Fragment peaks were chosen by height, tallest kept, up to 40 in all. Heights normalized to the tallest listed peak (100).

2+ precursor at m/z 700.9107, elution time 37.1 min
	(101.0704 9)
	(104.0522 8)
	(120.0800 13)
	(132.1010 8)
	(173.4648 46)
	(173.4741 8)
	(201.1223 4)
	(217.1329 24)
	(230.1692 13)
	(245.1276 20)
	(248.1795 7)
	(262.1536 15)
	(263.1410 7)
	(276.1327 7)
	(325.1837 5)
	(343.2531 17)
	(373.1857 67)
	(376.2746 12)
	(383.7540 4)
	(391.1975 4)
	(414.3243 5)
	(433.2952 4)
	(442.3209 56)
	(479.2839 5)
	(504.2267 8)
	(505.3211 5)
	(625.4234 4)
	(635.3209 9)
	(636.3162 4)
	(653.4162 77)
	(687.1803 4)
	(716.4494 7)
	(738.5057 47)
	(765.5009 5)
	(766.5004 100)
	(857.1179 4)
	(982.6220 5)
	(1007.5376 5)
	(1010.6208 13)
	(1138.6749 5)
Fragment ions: y1 +L at 132.1010; y2 +M at 263.1410; y3 +Q at 391.1975; y5 +PF at 635.3209; b1 +[TMT6plex]-L at 343.2531; b2 +V at 442.3209; b4 +PN at 653.4162; b5 +I at 766.5004; b7 +PF at 1010.6208; b8 +Q at 1138.6749; a2 at 414.3243; a4 at 625.4234; a5 at 738.5057; a7 at 982.6220; internal-PF-CO at 217.1329; internal-PF at 245.1276; internal-FQ at 276.1327; internal-PNI at 325.1837; internal-PFQ at 373.1857; internal-PFQM at 504.2267; imm. Q at 101.0704; imm. M at 104.0522; imm. F at 120.0800; cleaved tag at 230.1692
Best hit: [TMT6plex]-LVPNIPFQML
P(correct): 0.99
Not ruled out: none in contention
Formula: C64[13C]4H110N13[15N]O15S
Monoisotopic mass: 1399.8100 Da
Explained intensity: 79%
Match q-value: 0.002
Source protein: Pyruvate carboxylase (CTHT_0073000, G0SHQ5)
Protein's organism: Chaetomium thermophilum
Residues whose order the peaks leave open: P3-N4, P6-F7

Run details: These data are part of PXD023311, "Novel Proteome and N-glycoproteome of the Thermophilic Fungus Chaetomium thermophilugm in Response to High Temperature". Species sampled: Thermochaetoides thermophila. Sample details: strain: CGMCC 3.17990; material: mycelium; medium: CCM medium; time: 3 days growth; temperature: 30, 50 and 55 °C mixed in one TMT set; fraction: 10. Proteins were digested with trypsin. How were the spectra acquired? On Q Exactive Plus, using HCD.